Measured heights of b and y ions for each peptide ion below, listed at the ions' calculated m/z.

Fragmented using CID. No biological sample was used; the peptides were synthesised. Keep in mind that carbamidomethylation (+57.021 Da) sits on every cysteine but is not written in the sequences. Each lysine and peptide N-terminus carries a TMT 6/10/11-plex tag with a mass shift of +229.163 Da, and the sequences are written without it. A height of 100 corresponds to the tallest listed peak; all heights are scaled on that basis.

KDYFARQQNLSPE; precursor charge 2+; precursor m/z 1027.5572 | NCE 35
```
559.272=3 = y_5+
587.428=21 = b_1+
620.366=7 = b_6++
684.395=6 = b_7++
687.331=1 = y_6+
702.455=71 = b_2+
734.347=2 = y_12++
748.425=11 = b_8++
805.446=44 = b_9++
861.988=54 = b_10++
865.518=8 = b_3+
905.504=100 = b_11++
954.031=17 = b_12++
971.490=8 = y_8+
1012.587=9 = b_4+
1042.528=7 = y_9+
1083.624=5 = b_5+
1189.596=6 = y_10+
1239.725=8 = b_6+
1352.659=63 = y_11+
1367.784=3 = b_7+
1467.686=12 = y_12+
1495.842=2 = b_8+
1722.969=2 = b_10+
1810.001=2 = b_11+
```

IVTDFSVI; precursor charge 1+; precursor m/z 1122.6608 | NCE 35
```
343.254=8 = b_1+
442.323=15 = b_2+
543.370=9 = b_3+
658.397=100 = b_4+
805.466=49 = b_5+
892.498=86 = b_6+
991.566=95 = b_7+
```

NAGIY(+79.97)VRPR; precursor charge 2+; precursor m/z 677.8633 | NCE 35
```
272.172=38 = y_2+
344.213=100 = b_1+
415.250=79 = b_2+
428.273=13 = y_3+
470.742=6 = y_7++
472.272=56 = b_3+
506.260=6 = y_8++
527.341=22 = y_4+
542.281=45 = b_7++
585.356=67 = b_4+
590.807=26 = b_8++
770.371=72 = y_5+
828.385=27 = b_5+
883.455=25 = y_6+
927.454=23 = b_6+
940.476=95 = y_7+
1011.514=66 = y_8+
1083.555=38 = b_7+
1180.608=16 = b_8+
```